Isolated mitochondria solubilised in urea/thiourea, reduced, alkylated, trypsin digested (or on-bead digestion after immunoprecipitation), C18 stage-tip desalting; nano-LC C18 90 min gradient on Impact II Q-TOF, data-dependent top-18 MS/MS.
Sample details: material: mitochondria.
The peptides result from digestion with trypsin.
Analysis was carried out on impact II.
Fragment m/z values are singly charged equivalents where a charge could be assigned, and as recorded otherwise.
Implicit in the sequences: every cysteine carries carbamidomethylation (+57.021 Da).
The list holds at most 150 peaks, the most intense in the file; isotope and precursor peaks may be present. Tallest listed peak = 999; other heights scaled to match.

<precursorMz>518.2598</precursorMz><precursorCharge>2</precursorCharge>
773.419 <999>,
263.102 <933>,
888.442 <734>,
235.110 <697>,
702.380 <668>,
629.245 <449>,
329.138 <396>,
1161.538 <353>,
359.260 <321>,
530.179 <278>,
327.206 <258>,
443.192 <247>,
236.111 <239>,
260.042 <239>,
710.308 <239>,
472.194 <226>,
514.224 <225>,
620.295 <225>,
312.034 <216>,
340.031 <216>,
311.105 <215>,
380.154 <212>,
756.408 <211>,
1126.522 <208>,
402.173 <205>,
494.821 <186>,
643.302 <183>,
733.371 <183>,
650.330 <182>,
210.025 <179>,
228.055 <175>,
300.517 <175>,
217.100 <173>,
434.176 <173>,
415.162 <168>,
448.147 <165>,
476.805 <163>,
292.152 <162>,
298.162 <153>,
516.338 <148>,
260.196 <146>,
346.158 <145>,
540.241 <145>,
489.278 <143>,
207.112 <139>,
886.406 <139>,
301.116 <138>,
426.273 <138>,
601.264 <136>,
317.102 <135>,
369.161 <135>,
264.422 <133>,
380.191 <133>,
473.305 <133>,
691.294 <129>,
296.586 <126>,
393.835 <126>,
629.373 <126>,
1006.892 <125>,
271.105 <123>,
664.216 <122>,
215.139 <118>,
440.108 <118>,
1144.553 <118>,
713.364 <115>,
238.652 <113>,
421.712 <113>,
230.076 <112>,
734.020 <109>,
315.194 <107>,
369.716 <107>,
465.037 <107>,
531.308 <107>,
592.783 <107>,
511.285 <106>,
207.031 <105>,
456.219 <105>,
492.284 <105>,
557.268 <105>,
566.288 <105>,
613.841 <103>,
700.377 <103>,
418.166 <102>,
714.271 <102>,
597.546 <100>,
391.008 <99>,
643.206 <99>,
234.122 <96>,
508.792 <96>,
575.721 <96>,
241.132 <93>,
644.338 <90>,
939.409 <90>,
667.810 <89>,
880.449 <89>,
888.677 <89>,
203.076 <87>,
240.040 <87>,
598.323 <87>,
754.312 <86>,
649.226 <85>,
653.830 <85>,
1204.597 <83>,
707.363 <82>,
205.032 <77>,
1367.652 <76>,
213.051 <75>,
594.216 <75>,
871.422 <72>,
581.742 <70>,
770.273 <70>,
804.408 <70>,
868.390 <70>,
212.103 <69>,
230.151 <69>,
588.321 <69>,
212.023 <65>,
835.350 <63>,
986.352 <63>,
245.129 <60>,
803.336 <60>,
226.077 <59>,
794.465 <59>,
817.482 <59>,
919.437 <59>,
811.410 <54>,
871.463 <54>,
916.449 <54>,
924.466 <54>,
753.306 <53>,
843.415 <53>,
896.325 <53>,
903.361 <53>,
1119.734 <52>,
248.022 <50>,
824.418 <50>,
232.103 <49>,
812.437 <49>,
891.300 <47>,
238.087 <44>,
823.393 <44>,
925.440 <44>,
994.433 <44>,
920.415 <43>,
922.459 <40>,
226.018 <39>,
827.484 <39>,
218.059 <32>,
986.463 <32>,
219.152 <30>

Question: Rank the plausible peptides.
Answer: FDANDNVLK (0.98)

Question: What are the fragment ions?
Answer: 235.110: a2 | 236.111: a2 iso1 | 260.196: y2 | 263.102: b2 | 301.116: int. DAN | 359.260: y3 | 473.305: y4 | 702.380: y6 | 773.419: y7 | 871.422: y8-NH3 | 888.442: y8

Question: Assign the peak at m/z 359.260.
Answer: m/z 359.260 is identified as y3, representing the last 3 residues (VLK), charge 1+.

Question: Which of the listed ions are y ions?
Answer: y2, y3, y4, y6, y7 and y8.